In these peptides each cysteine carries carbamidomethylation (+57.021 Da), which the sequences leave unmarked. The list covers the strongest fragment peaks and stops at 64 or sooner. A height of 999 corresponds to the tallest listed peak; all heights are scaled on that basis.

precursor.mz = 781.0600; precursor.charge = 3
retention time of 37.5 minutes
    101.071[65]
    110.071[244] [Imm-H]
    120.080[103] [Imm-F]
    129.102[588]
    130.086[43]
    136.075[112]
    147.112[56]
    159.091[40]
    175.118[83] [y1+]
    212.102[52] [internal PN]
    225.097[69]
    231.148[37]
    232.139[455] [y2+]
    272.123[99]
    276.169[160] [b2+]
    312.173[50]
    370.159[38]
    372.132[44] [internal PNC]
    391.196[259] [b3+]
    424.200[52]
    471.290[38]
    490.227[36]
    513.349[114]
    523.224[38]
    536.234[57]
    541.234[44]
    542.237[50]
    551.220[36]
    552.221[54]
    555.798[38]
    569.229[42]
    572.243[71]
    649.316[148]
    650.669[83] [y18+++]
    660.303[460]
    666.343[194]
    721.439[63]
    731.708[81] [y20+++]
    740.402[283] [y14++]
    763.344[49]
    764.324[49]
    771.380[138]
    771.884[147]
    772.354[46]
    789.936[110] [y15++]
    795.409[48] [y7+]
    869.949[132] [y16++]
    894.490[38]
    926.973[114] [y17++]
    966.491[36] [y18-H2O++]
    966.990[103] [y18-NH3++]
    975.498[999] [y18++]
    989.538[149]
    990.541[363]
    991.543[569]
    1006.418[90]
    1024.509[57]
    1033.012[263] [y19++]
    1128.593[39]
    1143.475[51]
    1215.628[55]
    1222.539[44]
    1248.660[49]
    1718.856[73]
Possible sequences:
- FKDPNCVGTVLASRPHTLDGR via the M+1 peak	0.90
Elemental formula: C100H162N32O31S | Calculated mass: 2339.1804 Da | Cleavages seen: 10 of 20 | Source protein: DAZ-associated protein 1 (DAZAP1, Q96EP5) | Position in protein: 58-78 | Protein's organism: Homo sapiens | Precursor neutral mass: 2340.158 Da (M+1 peak)

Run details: The sample originates from Homo sapiens. Experimental condition: strain: HEK293; material: cells; extract: total proteome; method: SILAC labelling; fraction: 11. The protein sample was treated with trypsin for digestion. Peptide fragmentation: HCD.